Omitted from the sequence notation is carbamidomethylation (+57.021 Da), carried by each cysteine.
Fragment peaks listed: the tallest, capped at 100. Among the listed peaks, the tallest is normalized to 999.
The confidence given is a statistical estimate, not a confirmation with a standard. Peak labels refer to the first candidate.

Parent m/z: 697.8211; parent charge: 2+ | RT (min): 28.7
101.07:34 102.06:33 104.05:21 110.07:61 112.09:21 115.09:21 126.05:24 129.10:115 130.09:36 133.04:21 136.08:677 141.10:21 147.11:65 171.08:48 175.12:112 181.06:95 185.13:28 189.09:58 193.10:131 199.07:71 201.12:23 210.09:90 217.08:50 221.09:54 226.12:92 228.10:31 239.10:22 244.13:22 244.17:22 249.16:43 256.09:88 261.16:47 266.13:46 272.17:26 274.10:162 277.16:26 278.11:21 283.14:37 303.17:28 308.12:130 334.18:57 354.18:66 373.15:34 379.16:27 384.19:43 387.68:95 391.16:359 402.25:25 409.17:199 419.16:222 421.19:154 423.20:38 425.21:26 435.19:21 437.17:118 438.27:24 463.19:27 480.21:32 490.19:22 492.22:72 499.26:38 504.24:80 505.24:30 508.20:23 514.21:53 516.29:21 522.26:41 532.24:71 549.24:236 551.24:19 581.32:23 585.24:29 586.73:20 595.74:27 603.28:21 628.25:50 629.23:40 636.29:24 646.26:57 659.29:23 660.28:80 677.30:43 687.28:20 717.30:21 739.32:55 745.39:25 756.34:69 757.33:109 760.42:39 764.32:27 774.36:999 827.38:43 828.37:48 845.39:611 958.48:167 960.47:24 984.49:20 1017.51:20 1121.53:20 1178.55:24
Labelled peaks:
| m/z | ion |
|---|---|
| 147.11 | y(1) |
| 261.16 | y(2) |
| 421.19 | y(3) |
| 492.22 | y(4) |
| 549.24 | y(5) |
| 677.30 | y(6) |
| 774.36 | y(7) |
| 387.68 | y(7)++ |
| 845.39 | y(8) |
| 423.20 | y(8)++ |
| 958.48 | y(9) |
| 217.08 | b(2) |
| 274.10 | b(3) |
| 437.17 | b(4) |
| 129.10 | y(1)-H2O |
| 130.09 | y(1)-NH3 |
| 244.13 | y(2)-NH3 |
| 660.28 | y(6)-NH3 |
| 757.33 | y(7)-NH3 |
| 199.07 | b(2)-H2O |
| 256.09 | b(3)-H2O |
| 419.16 | b(4)-H2O |
| 532.24 | b(5)-H2O |
| 603.28 | b(6)-H2O |
| 102.06 | a(1) |
| 189.09 | a(2) |
| 409.17 | a(4) |
| 185.13 | internal IA |
| 193.10 | internal GY-CO |
| 221.09 | internal GY |
| 226.12 | internal PQ |
| 249.16 | internal YI-CO |
| 277.16 | internal YI |
| 283.14 | internal PQG |
| 308.12 | internal SGY |
| 334.18 | internal GYI |
| 354.18 | internal APQG |
| 628.25 | internal PQGACN |
| 101.07 | imm. Q |
| 133.04 | imm. C(cam) |
| 136.08 | imm. Y |
Suggested sequence: ESGYIAPQGACNK (almost certain, 99%)
Chemical formula: C58H91N17O21S
Monoisotopic mass: 1393.6296 Da
Precursor error: -1.4 ppm
Matched intensity: 70%
Cleavages seen: 11 of 12
Taxon: Homo sapiens
Observed mass: 1393.628 Da
Order not shown by the fragments: E1-S2

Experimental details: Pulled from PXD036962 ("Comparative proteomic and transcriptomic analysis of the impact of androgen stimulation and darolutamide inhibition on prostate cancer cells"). The sample analysed here came from Homo sapiens. VCaP cells lysed in 5% SDS, trypsin digestion (S-trap), high-pH reverse phase fractionation into 6 fractions, 2 h nanoLC-MS/MS on Q Exactive Plus, label-free quantification with MaxQuant. Sample details: strain: VCaP; material: prostate cancer cell line. Peptides were generated by digestion with trypsin. Instrument and fragmentation method: Q Exactive Plus, HCD.